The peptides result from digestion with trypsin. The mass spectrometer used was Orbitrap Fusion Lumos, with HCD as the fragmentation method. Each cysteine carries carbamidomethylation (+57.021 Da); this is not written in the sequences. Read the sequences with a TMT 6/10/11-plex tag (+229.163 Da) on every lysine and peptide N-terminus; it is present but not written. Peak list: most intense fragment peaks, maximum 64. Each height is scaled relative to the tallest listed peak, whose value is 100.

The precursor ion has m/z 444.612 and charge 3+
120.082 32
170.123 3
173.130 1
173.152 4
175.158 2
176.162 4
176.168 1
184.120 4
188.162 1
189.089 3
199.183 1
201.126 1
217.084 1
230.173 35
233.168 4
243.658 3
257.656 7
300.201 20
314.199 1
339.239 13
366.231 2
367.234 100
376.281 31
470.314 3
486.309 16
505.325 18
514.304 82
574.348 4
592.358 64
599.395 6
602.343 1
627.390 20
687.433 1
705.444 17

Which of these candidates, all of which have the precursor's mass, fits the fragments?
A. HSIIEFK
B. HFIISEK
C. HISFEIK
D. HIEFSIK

The answer is B. Matched ions (b and y): 3 for A, 10 for B, 3 for C and 3 for D.

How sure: very strong
Interpreted peaks:
* 120.082 = imm(F)
* 173.130 = int. IS-CO
* 184.120 = b1++
* 189.089 = int. SE-CO
* 201.126 = int. IS
* 217.084 = int. SE
* 230.173 = tag ion
* 257.656 = b2++
* 314.199 = b3++
* 339.239 = a1+
* 367.234 = b1+
* 376.281 = y1+
* 486.309 = a2+
* 505.325 = y2+
* 514.304 = b2+
* 574.348 = y3-H2O+
* 592.358 = y3+
* 599.395 = a3+
* 627.390 = b3+
* 687.433 = y4-H2O+
* 705.444 = y4+